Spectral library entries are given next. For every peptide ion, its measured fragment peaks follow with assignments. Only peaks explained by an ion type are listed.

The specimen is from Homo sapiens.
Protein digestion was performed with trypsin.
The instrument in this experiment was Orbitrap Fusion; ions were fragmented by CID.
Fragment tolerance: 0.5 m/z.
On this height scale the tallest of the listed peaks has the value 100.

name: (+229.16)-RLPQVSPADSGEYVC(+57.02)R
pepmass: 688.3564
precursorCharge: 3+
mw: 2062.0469
mzs: [597.53,870.31,733.97,871.36,682.67,1153.49,1154.47,455.67,669.55,412.25,985.30,539.98,783.00]
intensities: [100,26,20,19,16,14,10,9,8,8,7,6,6]
label: ["b9^2+","y7","b12^2+","y7 isotope","parent-H2O^3+","y10","y10 isotope","b6^2+","b11^2+","b5^2+","y8","b8^2+","y14^2+"]
Confidence in the match: 99%

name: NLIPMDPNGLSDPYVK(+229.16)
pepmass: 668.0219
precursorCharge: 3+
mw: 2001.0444
mzs: [831.67,832.39,341.16,368.32,376.22,814.14,475.26,735.39,660.30,736.39,469.32,1267.56,377.11,638.33,937.50,476.32,1065.43,425.71,228.06,684.34]
intensities: [100,29,17,15,14,12,7,6,5,4,4,4,3,3,2,2,2,2,2,2]
label: ["y13^2+","y5-H2O","b3","y4^2+","y1","b15^2+","y2","y4","y10^2+","y4 isotope","y6^2+","b12","y1 isotope","y3","y6","y2 isotope","b10","y5^2+","b2","b6"]
Confidence in the match: 99%